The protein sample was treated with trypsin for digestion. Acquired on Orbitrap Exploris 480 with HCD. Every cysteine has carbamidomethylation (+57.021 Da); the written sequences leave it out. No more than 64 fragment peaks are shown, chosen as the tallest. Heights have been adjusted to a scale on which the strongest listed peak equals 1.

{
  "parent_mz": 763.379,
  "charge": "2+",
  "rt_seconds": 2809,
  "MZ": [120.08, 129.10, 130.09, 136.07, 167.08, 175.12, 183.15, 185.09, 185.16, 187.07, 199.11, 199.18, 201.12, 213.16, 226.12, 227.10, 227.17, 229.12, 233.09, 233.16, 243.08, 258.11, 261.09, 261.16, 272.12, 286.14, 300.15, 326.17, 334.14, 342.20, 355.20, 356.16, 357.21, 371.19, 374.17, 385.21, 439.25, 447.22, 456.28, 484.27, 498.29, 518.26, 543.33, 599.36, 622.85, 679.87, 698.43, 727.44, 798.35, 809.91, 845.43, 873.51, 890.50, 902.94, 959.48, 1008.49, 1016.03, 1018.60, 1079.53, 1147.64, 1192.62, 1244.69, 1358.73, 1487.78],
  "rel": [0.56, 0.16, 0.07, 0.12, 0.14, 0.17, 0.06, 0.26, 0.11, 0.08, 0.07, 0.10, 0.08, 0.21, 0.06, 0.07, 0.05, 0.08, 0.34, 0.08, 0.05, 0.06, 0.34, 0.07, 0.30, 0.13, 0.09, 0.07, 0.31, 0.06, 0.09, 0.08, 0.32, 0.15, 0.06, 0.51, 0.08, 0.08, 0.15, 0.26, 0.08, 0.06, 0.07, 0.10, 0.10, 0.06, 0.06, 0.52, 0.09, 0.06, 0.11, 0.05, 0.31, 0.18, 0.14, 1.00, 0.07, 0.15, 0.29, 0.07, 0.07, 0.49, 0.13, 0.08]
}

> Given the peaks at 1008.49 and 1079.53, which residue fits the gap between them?
The difference is 71.04, which corresponds to alanine (A), residue mass 71.04.

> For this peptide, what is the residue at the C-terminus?
Arginine, symbol R.

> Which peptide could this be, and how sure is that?
ADFLAPLTEYTER
Conf.: very strong

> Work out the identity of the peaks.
[(1008.49, "y8"), (120.08, "imm(F)"), (334.14, "b3"), (1079.53, "y9"), (175.12, "y1"), (136.07, "imm(Y)"), (798.35, "y6"), (187.07, "b2"), (447.22, "b4"), (1192.62, "y10"), (518.26, "b5")]

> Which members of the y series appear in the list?
y1, y6, y8, y9 and y10.

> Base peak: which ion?
m/z 1008.49 represents y8, namely the last 8 residues (PLTEYTER), charge 1+.

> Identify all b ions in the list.
b2, b3, b4 and b5.